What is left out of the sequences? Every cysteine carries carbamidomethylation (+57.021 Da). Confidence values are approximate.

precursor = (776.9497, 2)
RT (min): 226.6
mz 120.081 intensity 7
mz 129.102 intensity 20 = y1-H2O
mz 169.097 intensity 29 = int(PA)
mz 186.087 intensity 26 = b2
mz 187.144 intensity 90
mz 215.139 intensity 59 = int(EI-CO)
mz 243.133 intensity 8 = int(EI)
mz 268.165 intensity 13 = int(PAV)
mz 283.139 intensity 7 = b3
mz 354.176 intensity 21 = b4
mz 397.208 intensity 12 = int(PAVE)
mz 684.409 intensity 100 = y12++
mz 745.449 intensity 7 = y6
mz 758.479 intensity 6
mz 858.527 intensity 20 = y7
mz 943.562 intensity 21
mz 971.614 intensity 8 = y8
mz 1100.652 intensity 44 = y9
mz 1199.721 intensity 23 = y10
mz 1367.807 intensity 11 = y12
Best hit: ANPAVEIIDLLKEK
P(correct): 99%
Elemental formula: C70H121N17O22 | Calculated mass: 1551.8872 Da | Precursor mass error: -1.5 ppm | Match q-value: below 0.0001 | Neutral mass: 1551.885 Da

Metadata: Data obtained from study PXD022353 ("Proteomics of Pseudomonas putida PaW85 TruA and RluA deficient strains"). Sample origin: Pseudomonas putida KT2440. Sample conditions: strain: PaW85 (KT2440 isogenic); material: whole cells; genotype: truA deletion; medium: M9 glucose + casamino acids; time: mid-log phase. Digestion: trypsin. Acquisition was done on LTQ Orbitrap XL.